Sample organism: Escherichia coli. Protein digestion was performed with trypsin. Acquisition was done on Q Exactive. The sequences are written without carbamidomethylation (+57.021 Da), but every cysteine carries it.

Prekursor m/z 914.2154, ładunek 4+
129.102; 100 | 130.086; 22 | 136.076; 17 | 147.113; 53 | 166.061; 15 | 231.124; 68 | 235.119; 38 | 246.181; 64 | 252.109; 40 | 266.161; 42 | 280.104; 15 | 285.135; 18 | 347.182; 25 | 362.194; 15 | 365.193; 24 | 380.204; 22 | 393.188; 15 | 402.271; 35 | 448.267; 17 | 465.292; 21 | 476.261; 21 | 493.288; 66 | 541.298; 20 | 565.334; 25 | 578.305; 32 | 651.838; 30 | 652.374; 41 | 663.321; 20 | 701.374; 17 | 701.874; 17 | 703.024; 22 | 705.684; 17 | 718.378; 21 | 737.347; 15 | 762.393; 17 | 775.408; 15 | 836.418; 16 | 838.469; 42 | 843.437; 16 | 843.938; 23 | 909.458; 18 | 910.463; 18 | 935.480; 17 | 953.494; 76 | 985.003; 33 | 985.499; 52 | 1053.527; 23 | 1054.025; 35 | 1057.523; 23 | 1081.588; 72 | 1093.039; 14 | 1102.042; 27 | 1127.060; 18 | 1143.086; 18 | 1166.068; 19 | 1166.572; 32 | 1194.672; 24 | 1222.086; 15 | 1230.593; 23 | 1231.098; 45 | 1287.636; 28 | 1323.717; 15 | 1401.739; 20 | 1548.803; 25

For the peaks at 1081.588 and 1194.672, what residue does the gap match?
The gap is 113.084, which matches leucine or isoleucine (L/I), residue mass 113.084.

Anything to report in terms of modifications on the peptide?
The answer is no.

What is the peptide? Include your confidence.
KHNLPHNSLNFVFHGGSGSTAQEIKDSVSYGVVK
Posterior probability: 0.99

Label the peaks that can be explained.
147.113 y1; 246.181 y2; 402.271 y4; 565.334 y5; 838.469 y8; 953.494 y9; 1081.588 y10; 541.298 y10(2+); 1194.672 y11; 1323.717 y12; 985.003 y20(2+); 1053.527 y21(2+); 1127.060 y22(2+); 909.458 y26(3+); 266.161 b2; 380.204 b3; 493.288 b4; 578.305 b10(2+); 651.838 b11(2+); 1401.739 b12; 701.374 b12(2+); 1548.803 b13; 843.437 b14(2+); 1102.042 b21(2+); 1166.068 b22(2+); 1230.593 b23(2+); 129.102 y1-H2O; 130.086 y1-NH3; 935.480 y9-H2O; 362.194 b3-H2O; 476.261 b4-NH3; 910.463 b8-H2O; 1057.523 b20-H2O(2+); 1093.039 b21-H2O(2+); 1222.086 b23-NH3(2+); 465.292 a4; 235.119 internal-PH; 252.109 internal-HN; 285.135 internal-FH; 365.193 internal-HNL; 663.321 internal-PHNSLN; 136.076 Imm-Y; 701.874 b12(2+) isotope; 843.938 b14(2+) isotope; 985.499 y20(2+) isotope; 1054.025 y21(2+) isotope; 1166.572 b22(2+) isotope; 1231.098 b23(2+) isotope

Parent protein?
Fructose-bisphosphate aldolase class 2 (fbaA, P0AB72), residues 252 to 285.

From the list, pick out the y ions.
y1, y2, y4, y5, y8, y9, y10, y11, y12, y20, y21, y22 and y26.

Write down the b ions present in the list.
b2, b3, b4, b10, b11, b12, b13, b14, b21, b22 and b23.

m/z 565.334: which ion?
The ion at m/z 565.334 is y5, corresponding to the last 5 residues (YGVVK), charge 1+.